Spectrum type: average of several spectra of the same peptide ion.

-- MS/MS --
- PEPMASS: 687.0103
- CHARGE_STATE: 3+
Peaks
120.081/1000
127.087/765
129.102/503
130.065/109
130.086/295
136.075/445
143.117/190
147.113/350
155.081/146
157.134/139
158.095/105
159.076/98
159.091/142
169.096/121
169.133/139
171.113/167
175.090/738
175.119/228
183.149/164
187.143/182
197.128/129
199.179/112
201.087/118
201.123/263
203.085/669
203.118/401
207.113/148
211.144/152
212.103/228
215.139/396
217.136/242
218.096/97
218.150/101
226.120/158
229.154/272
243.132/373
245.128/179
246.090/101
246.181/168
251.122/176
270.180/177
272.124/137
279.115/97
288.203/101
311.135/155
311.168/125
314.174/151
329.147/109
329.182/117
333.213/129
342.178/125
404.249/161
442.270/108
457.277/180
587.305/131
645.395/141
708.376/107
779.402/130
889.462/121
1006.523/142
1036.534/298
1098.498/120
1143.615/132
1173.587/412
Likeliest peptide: AMIEAGAAAVHF(deam)EDQLASVK
Est. probability: 0.90
Other candidates: none close
Monoisotopic mass: 2058.0092 Da | Matched intensity: 34% | Cleavages seen: 7 of 19 | Protein: Isocitrate lyase (aceA, P0A9G6) | Organism: Escherichia coli | Stretches of unproven order: A1-M2, I3-F12, E13-D14, Q15-L16
Fragment annotation: 147.113 (y1); 246.181 (y2); 333.213 (y3); 404.249 (y4); 645.395 (y6); 889.462 (y8); 203.085 (b2); 129.102 (y1-H2O); 130.086 (y1-NH3); 229.154 (y2-NH3); 175.090 (a2); 314.174 (internal IEA); 329.147 (internal EAGA); 120.081 (immonium F)

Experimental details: Sample source (organism): Escherichia coli. The fragments were produced by HCD.